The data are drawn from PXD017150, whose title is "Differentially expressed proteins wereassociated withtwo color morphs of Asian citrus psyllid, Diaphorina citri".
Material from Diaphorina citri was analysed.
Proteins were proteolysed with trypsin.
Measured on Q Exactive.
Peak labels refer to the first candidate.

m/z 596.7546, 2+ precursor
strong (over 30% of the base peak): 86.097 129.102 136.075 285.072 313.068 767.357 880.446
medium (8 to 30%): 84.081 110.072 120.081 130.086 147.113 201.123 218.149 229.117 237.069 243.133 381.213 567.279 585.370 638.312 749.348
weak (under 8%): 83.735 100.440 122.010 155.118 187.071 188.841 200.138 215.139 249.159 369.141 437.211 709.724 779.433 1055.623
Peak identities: 285.072 = a2, 86.097 = immonium L/I, 767.357 = y7, 136.075 = immonium Y, 129.102 = y1-H2O, 313.068 = b2, 880.446 = y8, 638.312 = y6, 201.123 = y2-NH3, 567.279 = y5, 84.081 = immonium K-NH3, 381.213 = y3, 147.113 = y1, 749.348 = y7-H2O, 130.086 = y1-NH3, 243.133 = int. IE, 218.149 = y2, 215.139 = int. IE-CO, 187.071 = int. GE, 200.138 = y2-H2O, 122.010 = a1
Candidate: C(+45.99)YIEAGEYAK
Match probability: 99%
Other contenders: none found
Chemical formula: C52H77N11O17S2 | Calculated mass: 1191.4940 Da | Error: +0.5 ppm | Explained intensity: 80% | Bonds covered: 7 of 9 | Species: Diaphorina citri | Measured neutral mass: 1191.495 Da